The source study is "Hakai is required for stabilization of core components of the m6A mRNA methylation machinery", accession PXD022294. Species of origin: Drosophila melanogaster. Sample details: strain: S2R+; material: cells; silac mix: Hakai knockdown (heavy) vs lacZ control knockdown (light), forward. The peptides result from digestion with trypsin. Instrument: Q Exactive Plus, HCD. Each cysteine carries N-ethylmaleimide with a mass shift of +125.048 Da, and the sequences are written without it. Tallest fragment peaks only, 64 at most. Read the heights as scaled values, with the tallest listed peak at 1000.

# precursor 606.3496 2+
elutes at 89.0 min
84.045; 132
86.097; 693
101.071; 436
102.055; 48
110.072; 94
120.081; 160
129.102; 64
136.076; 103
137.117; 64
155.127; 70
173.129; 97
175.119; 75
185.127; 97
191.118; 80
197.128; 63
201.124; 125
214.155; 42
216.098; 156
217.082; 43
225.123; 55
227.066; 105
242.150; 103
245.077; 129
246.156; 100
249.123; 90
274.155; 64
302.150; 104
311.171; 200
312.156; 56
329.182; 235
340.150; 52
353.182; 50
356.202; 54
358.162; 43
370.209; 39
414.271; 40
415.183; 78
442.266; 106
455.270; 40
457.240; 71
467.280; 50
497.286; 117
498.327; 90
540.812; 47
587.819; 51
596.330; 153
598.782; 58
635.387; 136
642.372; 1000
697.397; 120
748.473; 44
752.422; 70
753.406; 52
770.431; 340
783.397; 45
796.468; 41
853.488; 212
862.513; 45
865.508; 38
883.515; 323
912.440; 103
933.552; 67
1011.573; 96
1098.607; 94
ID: ISQLQPWIAR (99%)
Modifications: none
Precursor mass error: +2.0 ppm
Explained intensity: 60%
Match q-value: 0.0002
Protein's organism: Drosophila melanogaster
Residues the ladder does not order: P6-I8
Explained peaks:
imm Q-NH3	84.045
imm L/I	86.097
imm Q	101.071
a2	173.129
y1	175.119
internal IA	185.127
b2	201.124
internal QL-CO	214.155
internal SQ	216.098
internal QL	242.150
y2	246.156
b3-H2O	311.171
b3-NH3	312.156
b3	329.182
internal QLQ	370.209
a4	414.271
b4	442.266
internal SQLQ	457.240
y5	642.372
y6-NH3	753.406
y6	770.431
y7	883.515
y8	1011.573
y9	1098.607